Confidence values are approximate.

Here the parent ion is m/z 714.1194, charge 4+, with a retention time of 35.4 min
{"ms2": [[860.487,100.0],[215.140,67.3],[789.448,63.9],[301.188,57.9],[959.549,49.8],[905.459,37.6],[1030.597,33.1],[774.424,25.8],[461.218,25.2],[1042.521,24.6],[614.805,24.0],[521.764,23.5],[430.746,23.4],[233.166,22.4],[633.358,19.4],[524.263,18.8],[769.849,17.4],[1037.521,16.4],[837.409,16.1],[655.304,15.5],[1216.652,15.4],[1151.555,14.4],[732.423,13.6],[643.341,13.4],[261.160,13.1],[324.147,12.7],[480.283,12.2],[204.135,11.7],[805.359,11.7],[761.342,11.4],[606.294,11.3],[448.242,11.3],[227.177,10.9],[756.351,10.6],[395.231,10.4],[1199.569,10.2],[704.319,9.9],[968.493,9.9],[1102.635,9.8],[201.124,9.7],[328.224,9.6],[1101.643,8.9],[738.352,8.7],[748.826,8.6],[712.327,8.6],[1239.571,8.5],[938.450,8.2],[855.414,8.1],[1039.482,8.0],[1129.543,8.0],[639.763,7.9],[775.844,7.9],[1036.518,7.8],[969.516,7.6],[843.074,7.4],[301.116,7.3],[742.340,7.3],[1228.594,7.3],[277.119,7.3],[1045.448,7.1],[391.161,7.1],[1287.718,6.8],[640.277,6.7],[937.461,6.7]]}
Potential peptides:
  TIIFENPHGAAVDSNADAAVAGVK[+57.0215]ETAK, 0.40
What each peak is: 201.124 is y2-NH3, 215.140 is b2, 227.177 is int. II, 233.166 is int. IF-CO, 261.160 is int. IF, 277.119 is int. FE, 301.116 is int. NAD, 301.188 is y3-H2O, 328.224 is b3, 391.161 is int. FEN, 395.231 is y7++, 430.746 is y8++, 448.242 is y4, 480.283 is y9++, 633.358 is y5, 732.423 is y6, 789.448 is y7, 860.487 is y8, 959.549 is y9, 1030.597 is y10, 1101.643 is y11, 1216.652 is y12

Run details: The sample was sourced from Galleria mellonella. Sample conditions: material: saliva; time: larva; medium: beeswax. The proteins underwent trypsin digestion. The mass spectrometer was Q Exactive HF.